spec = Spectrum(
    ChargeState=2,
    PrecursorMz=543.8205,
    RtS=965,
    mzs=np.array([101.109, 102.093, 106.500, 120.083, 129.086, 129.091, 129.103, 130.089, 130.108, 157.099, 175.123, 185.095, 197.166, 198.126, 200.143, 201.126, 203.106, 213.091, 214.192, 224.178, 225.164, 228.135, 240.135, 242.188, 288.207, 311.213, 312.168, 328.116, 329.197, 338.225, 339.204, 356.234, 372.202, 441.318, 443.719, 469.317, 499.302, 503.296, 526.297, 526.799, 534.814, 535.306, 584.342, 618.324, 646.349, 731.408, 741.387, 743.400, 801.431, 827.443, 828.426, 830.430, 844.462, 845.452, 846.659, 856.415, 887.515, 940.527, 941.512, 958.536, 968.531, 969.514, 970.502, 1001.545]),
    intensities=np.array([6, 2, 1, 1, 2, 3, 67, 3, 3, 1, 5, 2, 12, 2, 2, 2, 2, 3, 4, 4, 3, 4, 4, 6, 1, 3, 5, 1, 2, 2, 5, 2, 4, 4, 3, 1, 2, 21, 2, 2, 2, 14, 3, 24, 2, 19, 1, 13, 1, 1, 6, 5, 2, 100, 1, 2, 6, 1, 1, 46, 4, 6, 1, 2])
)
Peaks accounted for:
y7 845.452
y8 958.536
y5 618.324
y4 503.296
y6 731.408
p-NH3 2+ 535.306
b2 242.188
y7-NH3 828.426
a1 101.109
y1 175.123
b3-NH3 339.204
a2 214.192
a4 441.318
b2-H2O 224.178
internal IN 228.135
b5 584.342
b2-NH3 225.164
internal IN-CO 200.143
b3-H2O 338.225
p-H2O 2+ 534.814
b3 356.234
y2 288.207
y8-NH3 941.512
b4 469.317
y7-H2O 827.443
y8-H2O 940.527
Candidates, best first:
- KINIDTNIR: near certain, 99%
PTMs: none | Formula: C46H83N15O15 | Calculated monoisotopic mass: 1085.6193 Da | Error: +6.6 ppm | Matched intensity: 61% | Bond coverage: 7 of 8 | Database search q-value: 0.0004 | From protein: Fructose-bisphosphate aldolase, class II (SAMN02745219_02846, A0A1M6KCB1) | Residues: 228-236

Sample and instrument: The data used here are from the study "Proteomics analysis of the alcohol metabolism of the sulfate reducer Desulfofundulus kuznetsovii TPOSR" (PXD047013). The sample material stems from Desulfofundulus sp. TPOSR. The study asks which enzymes a newly isolated thermophilic sulfate reducer uses to oxidise methanol, since its methyl transferase operon is incomplete. Cells were grown with sulfate and methanol, ethanol or lactate as electron donor, in medium with or without cobalt and vitamin B12, and whole-cell proteomes were compared by label-free quantification. Sample conditions: strain: TPOSR (DSM 110707); genome: GCF_011393055.1; material: cells; treatment: methanol (20 mM) as electron donor; time: mid-exponential phase. Proteins were proteolysed with trypsin. Spectra were acquired by HCD fragmentation; the instrument was Orbitrap Exploris 480.